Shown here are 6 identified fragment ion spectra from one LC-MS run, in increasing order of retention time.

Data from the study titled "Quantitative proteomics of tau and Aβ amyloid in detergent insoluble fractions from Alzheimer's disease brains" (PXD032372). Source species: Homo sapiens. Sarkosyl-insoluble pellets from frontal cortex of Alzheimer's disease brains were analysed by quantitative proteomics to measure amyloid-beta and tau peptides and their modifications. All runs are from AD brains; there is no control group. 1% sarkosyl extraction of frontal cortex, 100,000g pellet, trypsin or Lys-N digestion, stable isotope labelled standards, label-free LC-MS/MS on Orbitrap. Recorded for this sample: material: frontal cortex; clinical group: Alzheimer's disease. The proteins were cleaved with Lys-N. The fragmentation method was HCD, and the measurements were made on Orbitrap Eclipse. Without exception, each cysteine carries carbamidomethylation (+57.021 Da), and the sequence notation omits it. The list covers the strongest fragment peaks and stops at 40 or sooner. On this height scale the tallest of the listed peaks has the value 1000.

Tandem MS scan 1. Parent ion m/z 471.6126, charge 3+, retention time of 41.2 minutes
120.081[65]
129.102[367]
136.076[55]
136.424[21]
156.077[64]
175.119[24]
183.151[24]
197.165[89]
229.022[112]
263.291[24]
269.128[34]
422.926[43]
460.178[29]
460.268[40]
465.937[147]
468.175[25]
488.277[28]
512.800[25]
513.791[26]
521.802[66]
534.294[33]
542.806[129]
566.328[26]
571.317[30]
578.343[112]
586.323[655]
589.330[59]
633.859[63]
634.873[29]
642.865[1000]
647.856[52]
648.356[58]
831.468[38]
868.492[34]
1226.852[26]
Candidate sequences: {"KLSPRELTALRE": "99%"}
Taxon: Homo sapiens
Assigned peaks: 642.865 (y11^2); 586.323 (y10^2); 465.937 (precursor-17^3); 542.806 (y9^2); 633.859 (y11-18^2); 589.330 (y5); 831.468 (y7); 534.294 (y9-17^2); 571.317 (y5-18); 488.277 (y4)

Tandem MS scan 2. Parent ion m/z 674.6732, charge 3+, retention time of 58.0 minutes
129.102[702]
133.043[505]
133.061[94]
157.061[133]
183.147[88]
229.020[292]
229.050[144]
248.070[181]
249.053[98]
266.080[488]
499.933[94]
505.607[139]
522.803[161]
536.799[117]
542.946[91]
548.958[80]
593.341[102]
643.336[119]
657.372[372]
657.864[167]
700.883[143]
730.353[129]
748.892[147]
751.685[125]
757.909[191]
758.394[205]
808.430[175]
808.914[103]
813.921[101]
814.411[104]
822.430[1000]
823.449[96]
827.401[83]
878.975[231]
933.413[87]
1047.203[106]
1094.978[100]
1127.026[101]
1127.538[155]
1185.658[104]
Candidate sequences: {"KALADLVHSHIQSNELCS": "90%"}
Taxon: Homo sapiens
Assigned peaks: 822.430 (b15^2); 133.043 (C(cam) immonium); 266.080 (y2); 657.372 (b12^2); 878.975 (b16^2); 757.909 (b14^2); 248.070 (y2-18); 700.883 (b13^2); 536.799 (b10^2); 593.341 (b11^2); 813.921 (b15-17^2); 933.413 (y8-17)

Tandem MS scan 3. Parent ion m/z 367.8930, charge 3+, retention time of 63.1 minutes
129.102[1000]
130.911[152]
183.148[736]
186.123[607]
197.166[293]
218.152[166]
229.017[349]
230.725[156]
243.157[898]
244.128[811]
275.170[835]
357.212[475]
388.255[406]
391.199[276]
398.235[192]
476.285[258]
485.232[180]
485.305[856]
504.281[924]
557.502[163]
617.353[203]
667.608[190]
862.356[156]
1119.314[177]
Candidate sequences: {"KDFLIPIGKA": "99%"}
Taxon: Homo sapiens
Assigned peaks: 504.281 (b4); 243.157 (y5^2); 485.305 (y5); 275.170 (y3); 244.128 (b2); 186.123 (int GK); 388.255 (y4); 391.199 (b3); 476.285 (a4); 218.152 (y2)

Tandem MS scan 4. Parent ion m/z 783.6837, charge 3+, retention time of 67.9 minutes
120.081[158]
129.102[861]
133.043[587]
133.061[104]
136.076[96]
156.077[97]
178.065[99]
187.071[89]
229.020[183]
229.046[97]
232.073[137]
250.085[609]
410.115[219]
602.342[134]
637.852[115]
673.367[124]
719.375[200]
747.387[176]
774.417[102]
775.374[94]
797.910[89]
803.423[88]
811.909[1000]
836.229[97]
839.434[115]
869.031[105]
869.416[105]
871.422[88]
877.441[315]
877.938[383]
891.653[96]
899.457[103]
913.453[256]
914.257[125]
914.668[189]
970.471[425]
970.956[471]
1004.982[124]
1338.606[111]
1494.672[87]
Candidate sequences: {"KLCTVATLRETYGEMADCCA": "90%"}
Taxon: Homo sapiens
Assigned peaks: 811.909 (b14^2); 250.085 (y2); 133.043 (C(cam) immonium); 970.471 (b17^2); 877.938 (b15^2 13C); 877.441 (b15^2); 410.115 (y3); 747.387 (b13^2); 232.073 (y2-18); 602.342 (b5); 673.367 (b6); 774.417 (b7); 136.076 (Y immonium)

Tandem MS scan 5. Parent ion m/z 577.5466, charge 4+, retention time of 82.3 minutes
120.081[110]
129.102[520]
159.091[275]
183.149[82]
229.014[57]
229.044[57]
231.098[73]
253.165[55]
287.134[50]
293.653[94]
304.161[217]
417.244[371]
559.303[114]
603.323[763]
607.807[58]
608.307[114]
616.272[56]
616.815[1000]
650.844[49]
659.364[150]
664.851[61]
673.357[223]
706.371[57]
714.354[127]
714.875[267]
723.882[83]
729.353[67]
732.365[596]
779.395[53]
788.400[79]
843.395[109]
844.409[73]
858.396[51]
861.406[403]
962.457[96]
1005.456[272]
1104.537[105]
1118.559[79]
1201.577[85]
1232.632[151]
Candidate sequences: {"KVFEIRNTEDLTEEWLRE": "90%"}
Taxon: Homo sapiens
Assigned peaks: 616.815 (b10^2); 603.323 (y4); 732.365 (y5); 861.406 (y6); 417.244 (y3); 159.091 (W immonium); 714.875 (b12-18^2); 673.357 (b11^2); 304.161 (y2); 1232.632 (b10); 714.354 (y5-18); 608.307 (b10-17^2); 559.303 (b9^2); 120.081 (F immonium); 843.395 (y6-18); 962.457 (y7); 293.653 (y4-17^2); 723.882 (b12^2); 788.400 (b13^2); 844.409 (b14-17^2); 231.098 (int TE); 607.807 (b10-18^2); 779.395 (b13-18^2); 287.134 (y2-17)

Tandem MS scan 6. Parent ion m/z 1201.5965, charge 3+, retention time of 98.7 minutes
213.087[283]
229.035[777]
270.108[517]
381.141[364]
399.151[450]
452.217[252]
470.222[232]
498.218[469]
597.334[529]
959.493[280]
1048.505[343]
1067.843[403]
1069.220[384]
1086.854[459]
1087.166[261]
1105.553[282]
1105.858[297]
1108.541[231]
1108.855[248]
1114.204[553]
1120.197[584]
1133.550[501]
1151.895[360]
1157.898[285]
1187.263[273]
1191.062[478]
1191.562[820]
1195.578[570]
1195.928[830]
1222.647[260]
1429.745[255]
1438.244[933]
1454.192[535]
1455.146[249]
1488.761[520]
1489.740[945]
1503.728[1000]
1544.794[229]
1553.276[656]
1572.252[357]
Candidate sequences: {"[Acetyl]-SGPDVETPSAIQICRIMRPDDANVAGNVHGGTIL": "90%"}
Assigned peaks: 1503.728 (b28^2); 1438.244 (y27^2); 1195.928 (precursor-17^3); 1191.562 (b21^2 13C); 1553.276 (y29^2); 1454.192 (b27^2); 597.334 (y6); 1488.761 (y28^2); 270.108 (int GPD); 1133.550 (b20^2); 1191.062 (b21^2); 498.218 (b5); 399.151 (b4); 381.141 (b4-18); 1572.252 (b29^2); 213.087 (int PD); 1222.647 (y13); 470.222 (a5)